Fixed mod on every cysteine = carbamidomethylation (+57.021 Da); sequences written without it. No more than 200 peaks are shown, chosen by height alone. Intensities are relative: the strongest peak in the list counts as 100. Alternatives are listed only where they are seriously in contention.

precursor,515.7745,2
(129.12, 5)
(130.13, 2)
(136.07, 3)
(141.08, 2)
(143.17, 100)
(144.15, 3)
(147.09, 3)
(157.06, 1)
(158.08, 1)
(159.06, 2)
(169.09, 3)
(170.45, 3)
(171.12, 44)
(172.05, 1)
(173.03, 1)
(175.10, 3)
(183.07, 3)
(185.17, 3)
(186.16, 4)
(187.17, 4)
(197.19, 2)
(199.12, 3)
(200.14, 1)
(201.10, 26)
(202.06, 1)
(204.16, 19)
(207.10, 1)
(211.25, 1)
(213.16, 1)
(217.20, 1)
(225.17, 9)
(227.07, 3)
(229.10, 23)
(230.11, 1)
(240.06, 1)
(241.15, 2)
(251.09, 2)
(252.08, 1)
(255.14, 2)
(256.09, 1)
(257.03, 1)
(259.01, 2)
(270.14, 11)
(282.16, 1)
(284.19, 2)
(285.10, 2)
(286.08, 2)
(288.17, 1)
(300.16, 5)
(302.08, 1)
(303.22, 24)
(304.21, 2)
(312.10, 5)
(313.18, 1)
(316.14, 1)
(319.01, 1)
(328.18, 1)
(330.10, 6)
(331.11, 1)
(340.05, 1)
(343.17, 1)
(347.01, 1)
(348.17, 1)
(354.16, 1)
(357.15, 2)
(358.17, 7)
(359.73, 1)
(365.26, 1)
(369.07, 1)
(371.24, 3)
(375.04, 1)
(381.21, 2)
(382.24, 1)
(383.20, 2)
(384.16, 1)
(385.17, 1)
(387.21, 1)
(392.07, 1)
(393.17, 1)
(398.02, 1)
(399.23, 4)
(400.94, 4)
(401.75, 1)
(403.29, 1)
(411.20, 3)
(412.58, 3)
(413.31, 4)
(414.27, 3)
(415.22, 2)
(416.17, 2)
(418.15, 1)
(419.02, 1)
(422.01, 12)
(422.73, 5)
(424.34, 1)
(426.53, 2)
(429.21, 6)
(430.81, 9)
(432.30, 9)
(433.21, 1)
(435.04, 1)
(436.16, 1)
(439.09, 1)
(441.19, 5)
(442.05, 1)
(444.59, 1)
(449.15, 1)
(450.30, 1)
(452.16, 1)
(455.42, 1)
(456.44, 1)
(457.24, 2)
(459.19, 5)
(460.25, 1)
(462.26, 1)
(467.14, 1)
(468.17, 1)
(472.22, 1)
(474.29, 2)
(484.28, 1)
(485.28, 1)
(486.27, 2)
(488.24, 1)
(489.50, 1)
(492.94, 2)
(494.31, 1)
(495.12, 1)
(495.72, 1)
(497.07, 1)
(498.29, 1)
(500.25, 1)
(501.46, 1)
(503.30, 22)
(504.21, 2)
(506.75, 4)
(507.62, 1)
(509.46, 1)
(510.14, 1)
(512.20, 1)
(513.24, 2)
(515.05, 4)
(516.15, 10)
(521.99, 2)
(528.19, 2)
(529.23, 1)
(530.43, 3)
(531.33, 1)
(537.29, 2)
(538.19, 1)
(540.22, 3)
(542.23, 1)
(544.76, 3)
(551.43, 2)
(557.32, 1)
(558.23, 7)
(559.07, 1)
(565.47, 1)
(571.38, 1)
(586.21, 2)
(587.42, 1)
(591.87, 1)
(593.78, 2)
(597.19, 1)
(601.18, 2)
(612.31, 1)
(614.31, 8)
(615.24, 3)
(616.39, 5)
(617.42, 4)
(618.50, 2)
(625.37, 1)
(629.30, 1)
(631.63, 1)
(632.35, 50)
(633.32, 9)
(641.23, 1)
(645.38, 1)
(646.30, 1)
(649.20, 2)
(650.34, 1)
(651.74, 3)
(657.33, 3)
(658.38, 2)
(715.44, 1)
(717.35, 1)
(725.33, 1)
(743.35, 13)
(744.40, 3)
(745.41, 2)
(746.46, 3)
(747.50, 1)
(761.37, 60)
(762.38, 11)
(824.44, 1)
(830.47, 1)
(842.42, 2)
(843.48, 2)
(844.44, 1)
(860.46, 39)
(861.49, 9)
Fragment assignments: 147.09 [y1 +K], 204.16 [y2 +G], 303.22 [y3 +V], 432.30 [y4 +E], 503.30 [y5 +A], 632.35 [y6 +E], 761.37 [y7 +E], 860.46 [y8 +V], 430.81 [y8++], 171.12 [b2 +GI], 270.14 [b3 +V], 399.23 [b4 +E], 528.19 [b5 +E], 129.12 [y1-H2O], 186.16 [y2-H2O], 187.17 [y2-NH3], 614.31 [y6-H2O], 743.35 [y7-H2O], 842.42 [y8-H2O], 143.17 [a2], 371.24 [a4], 433.21 [y4 iso1], 504.21 [y5 iso1], 633.32 [y6 iso1], 762.38 [y7 iso1], 861.49 [y8 iso1]
Candidate sequences:
#1 GIVEEAEVGK (99%)
Precursor error: +0.2 ppm
Intensity explained: 54%
Backbone bonds with an ion: 8 of 9
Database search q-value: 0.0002
Residues the ladder does not order: G1-I2

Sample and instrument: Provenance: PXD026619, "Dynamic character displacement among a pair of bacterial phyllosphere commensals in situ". The study covers Rhizobium sp. Leaf68 and Sphingomonas sp. Leaf257. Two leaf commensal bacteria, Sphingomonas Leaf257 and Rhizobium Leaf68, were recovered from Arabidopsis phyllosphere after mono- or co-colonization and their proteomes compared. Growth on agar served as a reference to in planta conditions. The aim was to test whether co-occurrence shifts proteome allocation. Cleaved with trypsin. Peptides were fragmented with HCD and the spectra were recorded on Orbitrap Fusion. Fragment tolerance: 0.5 m/z.